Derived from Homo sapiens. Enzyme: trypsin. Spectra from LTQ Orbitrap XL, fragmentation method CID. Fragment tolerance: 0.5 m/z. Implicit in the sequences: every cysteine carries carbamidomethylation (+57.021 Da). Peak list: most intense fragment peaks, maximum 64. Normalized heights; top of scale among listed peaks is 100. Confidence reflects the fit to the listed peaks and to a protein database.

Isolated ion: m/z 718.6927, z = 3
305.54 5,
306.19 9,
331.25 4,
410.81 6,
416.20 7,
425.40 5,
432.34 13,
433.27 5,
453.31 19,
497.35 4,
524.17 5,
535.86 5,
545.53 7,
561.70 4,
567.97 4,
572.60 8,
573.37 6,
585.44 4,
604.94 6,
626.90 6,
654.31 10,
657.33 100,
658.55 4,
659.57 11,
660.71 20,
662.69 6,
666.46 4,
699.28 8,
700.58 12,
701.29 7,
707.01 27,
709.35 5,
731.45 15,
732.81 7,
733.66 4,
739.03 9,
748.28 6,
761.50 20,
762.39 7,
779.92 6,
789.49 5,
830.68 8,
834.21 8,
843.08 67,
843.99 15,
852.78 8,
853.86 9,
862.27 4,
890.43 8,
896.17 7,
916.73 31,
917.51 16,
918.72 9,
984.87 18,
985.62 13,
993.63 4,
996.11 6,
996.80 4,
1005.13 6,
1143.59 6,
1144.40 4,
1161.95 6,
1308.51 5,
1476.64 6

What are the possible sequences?
1. QGHFYGETAAVYVAVEERK, 99%

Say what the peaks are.
432.34: y3
660.71: y5
731.45: y6
830.68: y7
993.63: y8
497.35: y8++
761.50: y14++
843.08: y15++
916.73: y16++
984.87: y17++
657.33: y17+++
862.27: b16++
659.57: y12-H2O++
834.21: y15-H2O++
306.19: b3-NH3
453.31: b4-NH3
572.60: b11-H2O++
739.03: b14-H2O++

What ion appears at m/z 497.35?
m/z 497.35 is due to y8++, that is, the last 8 residues (YVAVEERK), charge 2+.

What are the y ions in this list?
y3, y5, y6, y7, y8, y14, y15, y16 and y17.

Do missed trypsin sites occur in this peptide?
The enzyme failed to cut after R18, giving a count of 1.

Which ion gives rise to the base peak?
What appears at m/z 657.33 is y17+++, namely the last 17 residues (HFYGETAAVYVAVEERK), charge 3+.